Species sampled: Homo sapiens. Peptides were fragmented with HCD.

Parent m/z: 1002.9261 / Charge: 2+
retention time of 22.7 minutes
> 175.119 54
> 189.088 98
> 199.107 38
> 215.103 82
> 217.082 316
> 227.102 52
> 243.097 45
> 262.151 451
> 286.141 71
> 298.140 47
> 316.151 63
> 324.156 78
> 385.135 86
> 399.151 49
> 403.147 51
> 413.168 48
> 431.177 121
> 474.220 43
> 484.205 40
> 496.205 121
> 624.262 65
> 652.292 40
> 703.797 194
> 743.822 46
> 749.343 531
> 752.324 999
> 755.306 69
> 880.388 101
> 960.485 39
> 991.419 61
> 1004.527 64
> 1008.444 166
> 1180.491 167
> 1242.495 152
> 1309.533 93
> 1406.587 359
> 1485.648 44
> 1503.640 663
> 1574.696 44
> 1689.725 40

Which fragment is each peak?
y1 +R 175.119
y2 +S 262.151
y6 652.292
y7 +P 749.343
y8 +M 880.388
y9 +Q 1008.444
y11 +GD 1180.491
y12 +E 1309.533
y13 +P 1406.587
y13++ 703.797
y14 +P 1503.640
y14++ 752.324
b2 +SE 217.082
b3 +V 316.151
b4 +D 431.177
y9-NH3 991.419
b3-H2O 298.140
b4-H2O 413.168
b5-H2O 484.205
a2 189.088
int PE-CO 199.107
int VD 215.103
int PE 227.102
int VDA 286.141
int PPE 324.156
int PEGD 399.151
int PPEGD 496.205
int PPEGDQ 624.262

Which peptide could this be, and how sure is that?
SEVDAPPEGDQMPSSTDSR, probability 0.99